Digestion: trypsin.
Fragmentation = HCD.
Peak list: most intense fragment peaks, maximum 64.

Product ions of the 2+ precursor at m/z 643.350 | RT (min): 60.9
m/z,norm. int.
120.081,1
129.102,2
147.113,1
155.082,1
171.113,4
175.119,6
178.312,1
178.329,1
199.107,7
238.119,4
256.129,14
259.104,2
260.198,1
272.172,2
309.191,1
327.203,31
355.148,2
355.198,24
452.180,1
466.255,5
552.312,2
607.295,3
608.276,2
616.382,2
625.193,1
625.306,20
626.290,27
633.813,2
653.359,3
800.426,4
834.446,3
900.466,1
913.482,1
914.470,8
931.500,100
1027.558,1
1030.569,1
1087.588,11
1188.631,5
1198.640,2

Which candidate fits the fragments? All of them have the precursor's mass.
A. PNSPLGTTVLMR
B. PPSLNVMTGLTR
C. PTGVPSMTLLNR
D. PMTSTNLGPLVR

Best fit: C

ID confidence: 0.99
Matched peaks: [(171.113, "a2"), (175.119, "y1"), (199.107, "b2"), (238.119, "b3-H2O"), (256.129, "b3"), (327.203, "a4"), (355.198, "b4"), (466.255, "y8^2"), (616.382, "y5"), (834.446, "y7"), (913.482, "y8-H2O"), (914.470, "y8-NH3"), (931.500, "y8"), (1030.569, "y9"), (1087.588, "y10"), (1188.631, "y11")]